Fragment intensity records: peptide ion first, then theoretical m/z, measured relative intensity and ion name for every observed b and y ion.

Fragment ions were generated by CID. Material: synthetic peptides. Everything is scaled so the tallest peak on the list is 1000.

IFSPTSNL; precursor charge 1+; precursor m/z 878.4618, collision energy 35
peak_mz: 333.177, h: 20, id: y3+
peak_mz: 434.225, h: 20, id: y4+
peak_mz: 531.277, h: 1000, id: y5+
peak_mz: 546.292, h: 30, id: b5+
peak_mz: 618.309, h: 710, id: y6+
peak_mz: 633.324, h: 100, id: b6+
peak_mz: 747.367, h: 200, id: b7+
peak_mz: 765.378, h: 40, id: y7+

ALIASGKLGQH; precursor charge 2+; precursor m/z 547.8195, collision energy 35
peak_mz: 156.077, h: 50, id: y1+
peak_mz: 185.128, h: 210, id: b2+
peak_mz: 284.135, h: 10, id: y2+
peak_mz: 298.213, h: 300, id: b3+
peak_mz: 341.157, h: 140, id: y3+
peak_mz: 363.698, h: 140, id: y7++
peak_mz: 369.250, h: 130, id: b4+
peak_mz: 399.217, h: 270, id: y8++
peak_mz: 454.241, h: 160, id: y4+
peak_mz: 455.759, h: 850, id: y9++
peak_mz: 456.282, h: 720, id: b5+
peak_mz: 512.301, h: 130, id: y10++
peak_mz: 513.303, h: 50, id: b6+
peak_mz: 582.336, h: 80, id: y5+
peak_mz: 639.357, h: 540, id: y6+
peak_mz: 641.398, h: 100, id: b7+
peak_mz: 726.389, h: 1000, id: y7+
peak_mz: 754.482, h: 90, id: b8+
peak_mz: 797.426, h: 960, id: y8+
peak_mz: 811.504, h: 30, id: b9+
peak_mz: 910.510, h: 230, id: y9+
peak_mz: 939.562, h: 260, id: b10+

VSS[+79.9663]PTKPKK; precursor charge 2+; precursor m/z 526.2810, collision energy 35
peak_mz: 187.108, h: 60, id: b2+
peak_mz: 250.681, h: 20, id: y4++
peak_mz: 275.208, h: 20, id: y2+
peak_mz: 340.654, h: 240, id: b6++
peak_mz: 349.732, h: 270, id: y6++
peak_mz: 354.106, h: 320, id: b3+
peak_mz: 372.261, h: 1000, id: y3+
peak_mz: 389.181, h: 30, id: b7++
peak_mz: 433.231, h: 410, id: y7++
peak_mz: 451.159, h: 50, id: b4+
peak_mz: 453.228, h: 90, id: b8++
peak_mz: 500.355, h: 130, id: y4+
peak_mz: 552.207, h: 90, id: b5+
peak_mz: 601.403, h: 30, id: y5+
peak_mz: 680.302, h: 950, id: b6+
peak_mz: 698.456, h: 580, id: y6+
peak_mz: 777.354, h: 40, id: b7+
peak_mz: 865.454, h: 50, id: y7+
peak_mz: 905.449, h: 290, id: b8+
peak_mz: 952.486, h: 20, id: y8+

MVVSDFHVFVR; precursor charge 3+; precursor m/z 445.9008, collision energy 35
peak_mz: 231.116, h: 90, id: b2+
peak_mz: 330.185, h: 10, id: b3+
peak_mz: 402.729, h: 70, id: y6++
peak_mz: 460.243, h: 10, id: y7++
peak_mz: 503.759, h: 70, id: y8++
peak_mz: 532.244, h: 20, id: b5+
peak_mz: 553.293, h: 1000, id: y9++
peak_mz: 602.827, h: 180, id: y10++

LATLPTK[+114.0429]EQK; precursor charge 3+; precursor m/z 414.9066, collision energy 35
peak_mz: 147.113, h: 38, id: y1+
peak_mz: 185.128, h: 346, id: b2+
peak_mz: 275.171, h: 96, id: y2+
peak_mz: 286.176, h: 77, id: b3+
peak_mz: 323.680, h: 173, id: y4++
peak_mz: 374.203, h: 19, id: y5++
peak_mz: 399.260, h: 58, id: b4+
peak_mz: 404.214, h: 173, id: y3+
peak_mz: 422.730, h: 692, id: y6++
peak_mz: 479.272, h: 135, id: y7++
peak_mz: 484.774, h: 58, id: b8++
peak_mz: 496.313, h: 19, id: b5+
peak_mz: 529.796, h: 1000, id: y8++
peak_mz: 548.803, h: 38, id: b9++
peak_mz: 565.314, h: 788, id: y9++
peak_mz: 597.361, h: 38, id: b6+
peak_mz: 646.352, h: 96, id: y4+
peak_mz: 844.452, h: 135, id: y6+

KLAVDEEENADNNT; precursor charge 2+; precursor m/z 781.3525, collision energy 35
peak_mz: 313.223, h: 43, id: b3+
peak_mz: 348.151, h: 29, id: y3+
peak_mz: 412.292, h: 159, id: b4+
peak_mz: 463.178, h: 58, id: y4+
peak_mz: 527.319, h: 130, id: b5+
peak_mz: 534.215, h: 43, id: y5+
peak_mz: 607.780, h: 29, id: b11++
peak_mz: 648.258, h: 130, id: y6+
peak_mz: 656.361, h: 188, id: b6+
peak_mz: 664.802, h: 116, id: b12++
peak_mz: 721.823, h: 1000, id: b13++
peak_mz: 785.404, h: 72, id: b7+
peak_mz: 906.344, h: 72, id: y8+
peak_mz: 914.447, h: 304, id: b8+
peak_mz: 1028.490, h: 217, id: b9+
peak_mz: 1035.386, h: 58, id: y9+
peak_mz: 1099.527, h: 391, id: b10+
peak_mz: 1150.413, h: 101, id: y10+
peak_mz: 1214.554, h: 261, id: b11+
peak_mz: 1249.481, h: 43, id: y11+
peak_mz: 1320.519, h: 29, id: y12+
peak_mz: 1328.596, h: 188, id: b12+

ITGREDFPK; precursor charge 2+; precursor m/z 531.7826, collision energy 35
peak_mz: 215.139, h: 20, id: b2+
peak_mz: 244.166, h: 210, id: y2+
peak_mz: 391.234, h: 590, id: y3+
peak_mz: 396.206, h: 30, id: y6++
peak_mz: 424.717, h: 40, id: y7++
peak_mz: 428.262, h: 20, id: b4+
peak_mz: 458.730, h: 50, id: b8++
peak_mz: 475.241, h: 140, id: y8++
peak_mz: 506.261, h: 80, id: y4+
peak_mz: 557.304, h: 80, id: b5+
peak_mz: 635.304, h: 10, id: y5+
peak_mz: 672.331, h: 1000, id: b6+
peak_mz: 791.405, h: 20, id: y6+
peak_mz: 819.400, h: 590, id: b7+
peak_mz: 848.426, h: 70, id: y7+
peak_mz: 916.452, h: 10, id: b8+
peak_mz: 949.474, h: 40, id: y8+